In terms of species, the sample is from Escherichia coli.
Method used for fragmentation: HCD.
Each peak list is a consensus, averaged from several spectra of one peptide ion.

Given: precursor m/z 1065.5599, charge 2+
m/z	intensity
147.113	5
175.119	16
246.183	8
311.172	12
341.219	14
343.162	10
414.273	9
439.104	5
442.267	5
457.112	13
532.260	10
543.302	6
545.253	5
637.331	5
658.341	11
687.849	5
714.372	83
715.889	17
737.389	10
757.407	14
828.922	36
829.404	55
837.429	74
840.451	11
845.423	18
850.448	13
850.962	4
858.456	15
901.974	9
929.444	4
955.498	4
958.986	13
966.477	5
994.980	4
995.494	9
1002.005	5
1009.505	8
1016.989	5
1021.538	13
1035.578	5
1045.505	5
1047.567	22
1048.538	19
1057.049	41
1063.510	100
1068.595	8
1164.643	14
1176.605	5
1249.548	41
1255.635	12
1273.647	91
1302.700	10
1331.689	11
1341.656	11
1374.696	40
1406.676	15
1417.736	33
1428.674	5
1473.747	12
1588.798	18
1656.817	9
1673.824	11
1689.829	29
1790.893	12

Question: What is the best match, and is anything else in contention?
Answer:
1) ITNITDVTPIPHNGC[+57.0215]RPPK	high, 99%

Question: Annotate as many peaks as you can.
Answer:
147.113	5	y1+
175.119	16	n/a
246.183	8	n/a
311.172	12	b3-H2O+
341.219	14	y3+
343.162	10	n/a
414.273	9	a4+
439.104	5	n/a
442.267	5	b4+
457.112	13	n/a
532.260	10	n/a
543.302	6	n/a
545.253	5	n/a
637.331	5	n/a
658.341	11	b6+
687.849	5	n/a
714.372	83	y6+
715.889	17	n/a
737.389	10	b14++
757.407	14	b7+
828.922	36	n/a
829.404	55	n/a
837.429	74	n/a
840.451	11	b8-H2O+
845.423	18	n/a
850.448	13	n/a
850.962	4	n/a
858.456	15	b8+
901.974	9	n/a
929.444	4	n/a
955.498	4	b9+
958.986	13	n/a
966.477	5	n/a
994.980	4	n/a
995.494	9	n/a
1002.005	5	n/a
1009.505	8	n/a
1016.989	5	n/a
1021.538	13	n/a
1035.578	5	n/a
1045.505	5	y9-NH3+
1047.567	22	n/a
1048.538	19	n/a
1057.049	41	parent-NH3++
1063.510	100	n/a
1068.595	8	b10+
1164.643	14	n/a
1176.605	5	n/a
1249.548	41	n/a
1255.635	12	y11-NH3+
1273.647	91	n/a
1302.700	10	b12+
1331.689	11	n/a
1341.656	11	n/a
1374.696	40	n/a
1406.676	15	n/a
1417.736	33	n/a
1428.674	5	n/a
1473.747	12	b14+
1588.798	18	n/a
1656.817	9	n/a
1673.824	11	n/a
1689.829	29	n/a
1790.893	12	n/a